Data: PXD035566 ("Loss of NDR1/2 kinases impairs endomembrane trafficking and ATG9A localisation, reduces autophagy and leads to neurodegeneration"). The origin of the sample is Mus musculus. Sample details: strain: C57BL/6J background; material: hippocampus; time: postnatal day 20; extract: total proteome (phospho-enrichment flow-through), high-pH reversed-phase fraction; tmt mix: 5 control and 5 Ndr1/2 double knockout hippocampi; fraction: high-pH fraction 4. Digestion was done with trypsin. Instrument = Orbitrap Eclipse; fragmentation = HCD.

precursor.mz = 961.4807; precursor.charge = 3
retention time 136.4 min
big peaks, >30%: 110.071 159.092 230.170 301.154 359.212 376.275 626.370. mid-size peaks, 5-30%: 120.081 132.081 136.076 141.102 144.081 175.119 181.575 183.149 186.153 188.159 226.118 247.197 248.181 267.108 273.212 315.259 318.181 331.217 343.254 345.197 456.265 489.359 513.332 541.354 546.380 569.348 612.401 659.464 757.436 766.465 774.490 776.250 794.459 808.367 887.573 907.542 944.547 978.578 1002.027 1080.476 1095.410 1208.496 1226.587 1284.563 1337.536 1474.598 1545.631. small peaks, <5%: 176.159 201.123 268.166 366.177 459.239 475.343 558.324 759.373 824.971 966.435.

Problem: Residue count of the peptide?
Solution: A total of 24 residues.

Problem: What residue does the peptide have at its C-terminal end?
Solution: Leucine or isoleucine [L/I].

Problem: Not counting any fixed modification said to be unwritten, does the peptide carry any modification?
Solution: Yes, the following: a TMT 6/10/11-plex tag on the N-terminus and carbamidomethylation on C18.

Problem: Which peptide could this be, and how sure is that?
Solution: (tmt)-EPLGPALAHELRYPGGDC(cam)SSDIWI
ID confidence: 0.99

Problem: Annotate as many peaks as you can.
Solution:
- y2+, 318.18
- b1+, 359.21
- b2+, 456.27
- b3+, 569.35
- b4+, 626.37
- b6+, 794.46
- b7+, 907.54
- b8+, 978.58
- b9++, 558.32
- b12++, 757.44
- b17++, 1002.03
- b21++, 1226.59
- a1+, 331.22
- a3+, 541.35
- a6+, 766.47
- int GPA, 226.12
- int PLG, 268.17
- imm. H, 110.07
- imm. Y, 136.08
- imm. W, 159.09
- whole tag, 230.17

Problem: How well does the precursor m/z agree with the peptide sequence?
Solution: The expected m/z is 961.4830, making the error -2.4 ppm.

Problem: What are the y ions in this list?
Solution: y2.